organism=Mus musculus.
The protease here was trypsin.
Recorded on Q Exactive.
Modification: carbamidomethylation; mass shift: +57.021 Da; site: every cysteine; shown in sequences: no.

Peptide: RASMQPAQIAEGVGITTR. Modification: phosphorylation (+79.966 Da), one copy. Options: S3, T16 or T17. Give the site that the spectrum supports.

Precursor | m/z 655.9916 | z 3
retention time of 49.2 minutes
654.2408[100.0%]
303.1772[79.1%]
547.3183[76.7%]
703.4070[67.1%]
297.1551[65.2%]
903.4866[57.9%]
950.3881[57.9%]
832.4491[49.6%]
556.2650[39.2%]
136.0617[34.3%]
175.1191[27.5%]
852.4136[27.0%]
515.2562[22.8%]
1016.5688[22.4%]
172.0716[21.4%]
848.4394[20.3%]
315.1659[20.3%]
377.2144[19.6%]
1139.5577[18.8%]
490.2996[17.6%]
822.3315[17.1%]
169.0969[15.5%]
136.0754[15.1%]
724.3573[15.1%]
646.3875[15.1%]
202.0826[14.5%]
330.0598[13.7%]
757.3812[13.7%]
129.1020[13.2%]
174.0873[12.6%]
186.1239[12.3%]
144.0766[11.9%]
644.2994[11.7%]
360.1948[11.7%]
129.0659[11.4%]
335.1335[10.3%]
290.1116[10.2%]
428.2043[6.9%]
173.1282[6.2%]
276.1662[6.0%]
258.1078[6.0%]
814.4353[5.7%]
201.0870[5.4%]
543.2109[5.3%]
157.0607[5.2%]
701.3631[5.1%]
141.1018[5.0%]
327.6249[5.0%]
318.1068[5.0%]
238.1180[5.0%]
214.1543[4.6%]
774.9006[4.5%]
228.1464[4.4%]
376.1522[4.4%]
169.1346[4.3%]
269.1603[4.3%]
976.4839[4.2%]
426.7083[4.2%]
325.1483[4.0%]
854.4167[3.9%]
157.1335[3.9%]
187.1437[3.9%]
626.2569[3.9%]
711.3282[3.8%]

S3 carries the modification: RAS[Phospho]MQPAQIAEGVGITTR. The evidence from y5 at 547.3183, b5 at 654.2408 and y7 at 703.4070 fits S3 and not T16. Modification at S3 explains y5 at 547.3183, b5 at 654.2408 and y7 at 703.4070; modification at T17 does not.

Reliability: 0.99
Marked peaks: {"141.1018": "internal PA-CO", "169.0969": "internal PA", "175.1191": "y1", "201.0870": "internal AE", "228.1464": "b2", "258.1078": "internal AEG", "276.1662": "y2", "297.1551": "internal QPA", "327.6249": "b5^2", "376.1522": "b6^2", "377.2144": "y3", "426.7083": "b8-H3PO4^2", "428.2043": "b4-H3PO4", "490.2996": "y4", "547.3183": "y5", "556.2650": "b5-H3PO4", "646.3875": "y6", "654.2408": "b5", "703.4070": "y7", "724.3573": "b7-H3PO4", "814.4353": "y8-H2O", "822.3315": "b7", "832.4491": "y8", "852.4136": "b8-H3PO4", "903.4866": "y9", "950.3881": "b8", "1016.5688": "y10"}